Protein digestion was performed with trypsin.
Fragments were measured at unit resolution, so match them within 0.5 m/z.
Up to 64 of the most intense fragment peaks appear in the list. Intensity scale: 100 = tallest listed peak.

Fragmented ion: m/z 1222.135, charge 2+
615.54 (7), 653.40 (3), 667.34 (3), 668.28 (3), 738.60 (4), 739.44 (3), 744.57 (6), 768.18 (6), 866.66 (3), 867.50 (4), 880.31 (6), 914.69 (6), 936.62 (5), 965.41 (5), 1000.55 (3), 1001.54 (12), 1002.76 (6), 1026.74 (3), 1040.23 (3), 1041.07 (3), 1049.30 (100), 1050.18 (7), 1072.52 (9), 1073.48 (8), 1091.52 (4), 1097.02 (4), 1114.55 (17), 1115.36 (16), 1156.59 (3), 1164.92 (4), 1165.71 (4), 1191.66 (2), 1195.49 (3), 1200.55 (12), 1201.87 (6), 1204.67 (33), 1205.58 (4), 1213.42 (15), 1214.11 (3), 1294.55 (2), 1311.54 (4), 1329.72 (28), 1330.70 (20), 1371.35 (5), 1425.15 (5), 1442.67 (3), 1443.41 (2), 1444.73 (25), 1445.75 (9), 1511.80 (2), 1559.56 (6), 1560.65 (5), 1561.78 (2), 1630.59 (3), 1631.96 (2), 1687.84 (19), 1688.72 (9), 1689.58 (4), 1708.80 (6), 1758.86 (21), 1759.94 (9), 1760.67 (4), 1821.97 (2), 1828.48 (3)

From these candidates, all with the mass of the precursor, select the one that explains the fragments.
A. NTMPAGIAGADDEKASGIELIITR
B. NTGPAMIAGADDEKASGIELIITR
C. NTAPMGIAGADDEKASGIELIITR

Candidate A. Per candidate, the matched b and y ions number 22 for A, 19 for B and 20 for C.

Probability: 99%
Matched peaks:
m/z 1049.30: y_21 2+
m/z 1329.72: y_12
m/z 1444.73: y_13
m/z 1758.86: y_17
m/z 1330.70: y_12 isotope
m/z 1687.84: y_16
m/z 1114.55: b_12 or y_22 2+
m/z 1001.54: y_9
m/z 1200.55: y_11
m/z 1072.52: y_10
m/z 1759.94: y_17 isotope
m/z 1688.72: y_16 isotope
m/z 1445.75: y_13 isotope
m/z 1073.48: y_10 isotope
m/z 615.54: y_5
m/z 744.57: y_6
m/z 914.69: y_8
m/z 936.62: y_18 2+
m/z 867.50: b_10-NH3
m/z 1442.67: b_15
m/z 668.28: b_7-NH3
m/z 1000.55: y_20 2+
m/z 667.34: b_7-H2O